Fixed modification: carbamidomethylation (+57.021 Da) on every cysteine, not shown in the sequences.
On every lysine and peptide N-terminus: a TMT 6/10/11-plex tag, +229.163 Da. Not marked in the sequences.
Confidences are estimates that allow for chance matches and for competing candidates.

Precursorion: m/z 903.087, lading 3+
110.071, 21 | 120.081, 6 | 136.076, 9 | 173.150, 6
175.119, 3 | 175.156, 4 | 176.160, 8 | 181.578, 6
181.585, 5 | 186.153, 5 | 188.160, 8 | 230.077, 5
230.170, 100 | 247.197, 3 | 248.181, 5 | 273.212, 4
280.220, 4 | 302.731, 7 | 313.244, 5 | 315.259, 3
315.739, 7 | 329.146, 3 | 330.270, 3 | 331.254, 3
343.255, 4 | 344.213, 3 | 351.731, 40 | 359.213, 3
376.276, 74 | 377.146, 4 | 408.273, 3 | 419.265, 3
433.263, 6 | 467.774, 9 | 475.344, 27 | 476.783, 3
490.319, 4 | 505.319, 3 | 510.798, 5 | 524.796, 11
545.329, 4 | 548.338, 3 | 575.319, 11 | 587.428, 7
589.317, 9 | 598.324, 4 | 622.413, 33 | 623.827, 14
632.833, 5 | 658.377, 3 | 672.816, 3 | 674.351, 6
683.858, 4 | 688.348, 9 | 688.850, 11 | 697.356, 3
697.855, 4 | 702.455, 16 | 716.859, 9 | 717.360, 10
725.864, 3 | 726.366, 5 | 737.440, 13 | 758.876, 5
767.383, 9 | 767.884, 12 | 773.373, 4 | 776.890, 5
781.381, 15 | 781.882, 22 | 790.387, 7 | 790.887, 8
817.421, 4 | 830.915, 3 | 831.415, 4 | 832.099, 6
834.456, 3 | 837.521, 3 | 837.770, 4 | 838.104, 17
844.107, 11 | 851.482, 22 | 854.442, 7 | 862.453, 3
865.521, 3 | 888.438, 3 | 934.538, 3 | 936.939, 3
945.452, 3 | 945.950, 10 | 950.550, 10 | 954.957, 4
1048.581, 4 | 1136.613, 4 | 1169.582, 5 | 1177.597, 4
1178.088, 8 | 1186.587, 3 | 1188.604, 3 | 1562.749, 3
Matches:
* KDYS(ph)NES(ph)EGEVNDFVK (near certain, 99%)
Mods: phosphorylation on S4 and phosphorylation on S7
Molecular formula: C103[13C]12H180N23[15N]3O44P2
Matched intensity: 49%
Bonds covered: 10 of 15
From protein: Uncharacterized protein (PF3D7_1241200, Q8I517)
Taxon: Plasmodium falciparum
Measured neutral mass: 2706.239 Da
Annotated peaks: 120.081 (F immonium) | 136.076 (Y immonium) | 230.170 (cleaved tag) | 329.146 (int VND) | 351.731 (b2++) | 376.276 (y1) | 377.146 (int NDF) | 433.263 (b3++) | 467.774 (b4-H3PO4++) | 475.344 (y2) | 524.796 (b5-H3PO4++) | 587.428 (b1) | 589.317 (b6-H3PO4++) | 622.413 (y3) | 672.816 (b7-H3PO4++) | 702.455 (b2) | 737.440 (y4) | 834.456 (y5-NH3) | 837.521 (a3) | 851.482 (y5) | 865.521 (b3) | 934.538 (b4-H3PO4) | 950.550 (y6) | 1048.581 (b5-H3PO4) | 1136.613 (y8)

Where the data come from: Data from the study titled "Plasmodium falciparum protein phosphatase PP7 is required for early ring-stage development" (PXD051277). This one is from Plasmodium falciparum 3D7. Recorded for this sample: strain: 3D7 DiCre PP7-HA:loxP; material: schizonts (saponin-lysed parasite pellet); medium: RPMI 1640 with Albumax II in human erythrocytes; extract: SMOAC phosphopeptide enrichment, basic reversed-phase fractionation; tmt channels: vehicle (DMSO) vs rapamycin-induced PP7 disruption, 5 each; fraction: fraction 4. The sample was digested using trypsin. Run on Orbitrap Eclipse, fragmented with HCD.